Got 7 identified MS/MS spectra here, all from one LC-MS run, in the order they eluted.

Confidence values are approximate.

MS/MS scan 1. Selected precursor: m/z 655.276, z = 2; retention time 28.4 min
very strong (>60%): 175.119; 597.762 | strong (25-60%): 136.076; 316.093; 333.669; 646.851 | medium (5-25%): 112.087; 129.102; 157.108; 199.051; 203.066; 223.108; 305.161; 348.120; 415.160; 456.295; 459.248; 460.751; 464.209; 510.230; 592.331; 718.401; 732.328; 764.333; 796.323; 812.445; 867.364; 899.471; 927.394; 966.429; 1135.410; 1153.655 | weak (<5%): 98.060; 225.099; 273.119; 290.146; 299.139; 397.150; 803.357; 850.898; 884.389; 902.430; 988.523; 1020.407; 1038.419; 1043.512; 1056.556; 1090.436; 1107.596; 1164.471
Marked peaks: Imm-R-NH3 = 112.087 | Imm-Y = 136.076 | y1-H2O = 157.108 | y1 = 175.119 | b2 = 203.066 | y2-NH3 = 273.119 | y2 = 290.146 | y5(2+) = 333.669 | b3-H2O = 348.120 | y4 = 510.230 | y9(2+) = 597.762 | y6-NH3 = 764.333 | y7-NH3 = 927.394 | b8 = 1020.407
Leading candidate: DSYYDRGYDR
Est. probability: 99%
Monoisotopic mass: 1308.5371 Da; Backbone bonds with an ion: 6 of 9; Organism: Mus musculus; Order not fixed by the main ion series: Y3-D5, G7-Y8

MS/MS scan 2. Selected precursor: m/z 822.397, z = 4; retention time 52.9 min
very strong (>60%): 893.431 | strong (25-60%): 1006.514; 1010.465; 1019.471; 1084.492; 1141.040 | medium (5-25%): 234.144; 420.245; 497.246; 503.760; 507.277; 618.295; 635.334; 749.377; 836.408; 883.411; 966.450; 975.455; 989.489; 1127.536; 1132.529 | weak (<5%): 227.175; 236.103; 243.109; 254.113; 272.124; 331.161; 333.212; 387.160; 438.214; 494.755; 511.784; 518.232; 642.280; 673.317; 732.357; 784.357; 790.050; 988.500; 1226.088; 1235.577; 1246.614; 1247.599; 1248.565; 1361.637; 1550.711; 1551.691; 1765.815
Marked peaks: internal-LL = 227.175 | y2 = 234.144 | internal-NQ = 243.109 | internal-PSS-H2O = 254.113 | internal-PSS = 272.124 | b3 = 331.161 | y3 = 333.212 | internal-GSNQ = 387.160 | y4 = 420.245 | y9-H2O(2+) = 438.214 | y10-H2O(2+) = 494.755 | y10(2+) = 503.760 | y5 = 507.277 | b10(2+) = 518.232 | b12(2+) = 618.295 | y6 = 635.334 | y7-NH3 = 732.357 | y7 = 749.377 | y8 = 836.408 | b17(2+) = 883.411 | y9 = 893.431 | b19-H2O(2+) = 966.450 | b19(2+) = 975.455 | y10-H2O = 988.500 | y10-NH3 = 989.489 | y10 = 1006.514 | b20-NH3(2+) = 1010.465 | b21(2+) = 1084.492 | b22-NH3(2+) = 1132.529 | b22(2+) = 1141.040 | b24(2+) = 1226.088 | b12 = 1235.577 | b17 = 1765.815
Leading candidate: SKDSSNSTLDLSGSRETPSSMLLGSNQSSVSK
Est. probability: 90%
Monoisotopic mass: 3285.5631 Da; Backbone bonds with an ion: 15 of 31; Organism: Mus musculus; Order not fixed by the main ion series: S1-D3, S4-D10, L11-S12, G13-T17, P18-S19, S20-M21, S31-K32

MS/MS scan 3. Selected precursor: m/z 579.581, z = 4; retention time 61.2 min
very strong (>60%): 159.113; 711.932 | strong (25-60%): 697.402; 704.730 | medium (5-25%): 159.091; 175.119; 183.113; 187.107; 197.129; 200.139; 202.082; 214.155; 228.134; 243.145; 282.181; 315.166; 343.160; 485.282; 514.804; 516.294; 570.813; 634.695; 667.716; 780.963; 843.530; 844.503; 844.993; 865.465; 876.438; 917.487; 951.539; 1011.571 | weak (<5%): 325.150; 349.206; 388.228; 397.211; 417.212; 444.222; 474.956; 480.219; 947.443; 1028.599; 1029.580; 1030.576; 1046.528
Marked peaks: a2 = 159.113 | y1 = 175.119 | b2 = 187.107 | internal-PV = 197.129 | internal-VQ-CO = 200.139 | internal-VQ = 228.134 | internal-PAL = 282.181 | b3 = 315.166 | internal-QVD = 343.160 | b4-NH3 = 397.211 | y12(3+) = 474.956 | internal-DVQH = 480.219 | y8(2+) = 514.804 | y16(3+) = 634.695 | y17(3+) = 667.716 | y12(2+) = 711.932 | y16(2+) = 951.539 | y8-NH3 = 1011.571 | y8 = 1028.599
Leading candidate: SVQVDVQHPALIPVLRPYQR
Est. probability: 90%
Monoisotopic mass: 2314.2910 Da; Backbone bonds with an ion: 6 of 19; Organism: Mus musculus; Order not fixed by the main ion series: S1-V2, D5-H8, P9-I12, P13-Q19

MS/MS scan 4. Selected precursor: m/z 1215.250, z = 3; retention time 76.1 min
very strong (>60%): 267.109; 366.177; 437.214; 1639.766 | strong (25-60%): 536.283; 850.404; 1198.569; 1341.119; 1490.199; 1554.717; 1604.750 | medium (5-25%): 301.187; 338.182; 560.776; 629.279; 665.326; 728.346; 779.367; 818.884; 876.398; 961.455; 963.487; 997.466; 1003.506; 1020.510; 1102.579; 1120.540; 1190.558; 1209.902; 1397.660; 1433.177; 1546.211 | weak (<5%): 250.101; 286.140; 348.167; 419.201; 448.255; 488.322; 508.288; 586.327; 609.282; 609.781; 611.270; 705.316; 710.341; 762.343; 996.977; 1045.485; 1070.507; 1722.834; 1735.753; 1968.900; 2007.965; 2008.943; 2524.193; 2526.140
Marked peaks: b2 = 267.109 | internal-GLD = 286.140 | a3 = 338.182 | b3-H2O = 348.167 | b3 = 366.177 | b4-H2O = 419.201 | b4 = 437.214 | a5 = 508.288 | b5 = 536.283 | y11(2+) = 560.776 | y12-H2O(2+) = 609.282 | y12-NH3(2+) = 609.781 | b6 = 665.326 | y14(2+) = 705.316 | y15(2+) = 762.343 | b7 = 779.367 | y16(2+) = 818.884 | b8 = 850.404 | y17(2+) = 876.398 | y19(2+) = 961.455 | b9 = 963.487 | y20(2+) = 996.977 | b10 = 1020.510 | y21(2+) = 1070.507 | y11 = 1120.540 | y23(2+) = 1198.569 | y26(2+) = 1341.119 | y27(2+) = 1397.660 | y28(2+) = 1433.177 | y29(2+) = 1490.199 | y30-NH3(2+) = 1546.211 | y30(2+) = 1554.717 | b32-H2O(2+) = 1604.750 | y32(2+) = 1639.766 | b16 = 1722.834 | b19 = 2007.965 | b24 = 2524.193
Leading candidate: [Acetyl]-SHVAVENALGLDQQFAGLDLNSSDNQSGGSTASRR
Est. probability: 99%
Monoisotopic mass: 3642.7259 Da; Backbone bonds with an ion: 18 of 34; Organism: Mus musculus; Order not fixed by the main ion series: S1-H2, L11-D12, G17-L18, S22-D24, N25-R35

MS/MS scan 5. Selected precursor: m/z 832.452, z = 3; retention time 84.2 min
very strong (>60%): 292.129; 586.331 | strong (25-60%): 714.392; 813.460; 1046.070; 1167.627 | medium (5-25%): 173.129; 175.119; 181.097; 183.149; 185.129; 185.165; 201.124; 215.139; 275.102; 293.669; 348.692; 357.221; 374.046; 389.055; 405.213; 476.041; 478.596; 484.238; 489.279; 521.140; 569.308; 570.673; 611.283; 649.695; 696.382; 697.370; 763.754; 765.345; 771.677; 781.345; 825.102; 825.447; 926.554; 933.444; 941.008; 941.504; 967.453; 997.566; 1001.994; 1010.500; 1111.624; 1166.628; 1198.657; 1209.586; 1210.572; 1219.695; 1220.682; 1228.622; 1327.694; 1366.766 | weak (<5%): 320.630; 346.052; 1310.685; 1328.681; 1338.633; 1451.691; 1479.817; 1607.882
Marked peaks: b2-NH3 = 275.102 | b2 = 292.129 | b3 = 405.213 | internal-PLSAD = 484.238 | y17(2+) = 941.008 | y17(2+) M+1 = 941.504 | y19(2+) = 1046.070 | y21(2+) = 1166.628 | y11 = 1219.695 | y12 = 1366.766 | y13 = 1479.817 | y14 = 1607.882
Leading candidate: YQIPLSADQLFTQSVLDKSLTK
Est. probability: 90%
Monoisotopic mass: 2494.3319 Da; Backbone bonds with an ion: 8 of 21; Organism: Mus musculus; Order not fixed by the main ion series: P4-L5, S6-D8, T12-K22
Likely co-fragmented peptide: LASYLDKVQALEEANNDLENKIQDWYDK (4+, m/z 832.16): b2 = 185.129 | y4 = 611.283 | y7 = 967.453 | y9 = 1209.586 | y10 = 1338.633

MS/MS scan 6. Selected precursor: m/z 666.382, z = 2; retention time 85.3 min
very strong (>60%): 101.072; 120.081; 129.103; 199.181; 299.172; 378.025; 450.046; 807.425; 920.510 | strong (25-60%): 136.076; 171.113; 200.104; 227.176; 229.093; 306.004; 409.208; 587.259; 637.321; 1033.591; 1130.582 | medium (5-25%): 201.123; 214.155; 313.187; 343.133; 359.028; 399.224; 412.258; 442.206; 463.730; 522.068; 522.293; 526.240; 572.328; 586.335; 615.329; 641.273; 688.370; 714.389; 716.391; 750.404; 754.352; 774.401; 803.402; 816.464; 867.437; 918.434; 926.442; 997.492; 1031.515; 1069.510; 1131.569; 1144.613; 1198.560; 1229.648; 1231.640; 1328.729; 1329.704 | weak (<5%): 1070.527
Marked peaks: Imm-Q = 101.072 | Imm-F = 120.081 | y1-H2O = 129.103 | b2 = 171.113 | b3 = 299.172 | internal-AQI = 313.187 | internal-LGID = 399.224 | y3 = 409.208 | b4 = 412.258 | y4 = 522.293 | y10-H2O(2+) = 572.328 | y5 = 637.321 | y6 = 750.404 | y7 = 807.425 | y8 = 920.510 | y9 = 1033.591
Leading candidate: VAQILGIDIFDK
Est. probability: 99%
Monoisotopic mass: 1330.7497 Da; Backbone bonds with an ion: 8 of 11; Organism: Mus musculus; Order not fixed by the main ion series: V1-A2, F10-K12

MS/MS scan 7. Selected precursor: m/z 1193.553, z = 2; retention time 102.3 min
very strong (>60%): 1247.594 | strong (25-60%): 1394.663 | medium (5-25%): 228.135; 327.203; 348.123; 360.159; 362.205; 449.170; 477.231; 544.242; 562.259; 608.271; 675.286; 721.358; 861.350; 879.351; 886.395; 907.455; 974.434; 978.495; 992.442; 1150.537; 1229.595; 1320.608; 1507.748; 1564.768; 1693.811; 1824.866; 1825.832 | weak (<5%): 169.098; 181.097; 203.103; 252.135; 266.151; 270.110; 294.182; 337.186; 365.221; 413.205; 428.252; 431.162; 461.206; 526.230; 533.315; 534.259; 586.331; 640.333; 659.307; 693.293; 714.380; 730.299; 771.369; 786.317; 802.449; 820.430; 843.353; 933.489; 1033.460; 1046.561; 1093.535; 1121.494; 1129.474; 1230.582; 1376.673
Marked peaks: b2 = 203.103 | internal-PGD = 270.110 | internal-TMD = 348.123 | internal-MDL = 360.159 | y4 = 362.205 | b4-H2O = 431.162 | b4 = 449.170 | internal-TMDL = 461.206 | y5 = 477.231 | a5 = 534.259 | b5-H2O = 544.242 | b5 = 562.259 | y6 = 608.271 | b6-H2O = 675.286 | b6 = 693.293 | y7 = 721.358 | y8 = 820.430 | b8-H2O = 861.350 | b8 = 879.351 | y9 = 907.455 | b9-H2O = 974.434 | y10 = 978.495 | b9 = 992.442 | b10-H2O = 1121.494 | y12 = 1150.537 | y13-H2O = 1229.595 | y13-NH3 = 1230.582 | y13 = 1247.594 | y14 = 1394.663 | y15 = 1507.748 | y16 = 1564.768 | y17 = 1693.811 | y18 = 1824.866
Leading candidate: TTMDLMEGLFPGDASVLMDSGAK
Est. probability: 99%
Monoisotopic mass: 2385.0902 Da; Backbone bonds with an ion: 16 of 22; Organism: Mus musculus; Order not fixed by the main ion series: M3-D4, G12-D13, S20-K23

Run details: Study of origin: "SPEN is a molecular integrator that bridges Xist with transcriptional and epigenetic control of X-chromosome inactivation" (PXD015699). The sample was sourced from Mus musculus. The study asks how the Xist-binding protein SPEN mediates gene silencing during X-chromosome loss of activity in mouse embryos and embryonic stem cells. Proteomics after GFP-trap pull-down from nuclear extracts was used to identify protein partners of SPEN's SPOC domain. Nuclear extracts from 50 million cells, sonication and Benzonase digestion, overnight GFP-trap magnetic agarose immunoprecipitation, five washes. Sample conditions: material: nuclear extract; extract: GFP-trap immunoprecipitate. Cleavage enzyme: trypsin. Acquisition details: instrument Q Exactive HF-X, fragmentation HCD.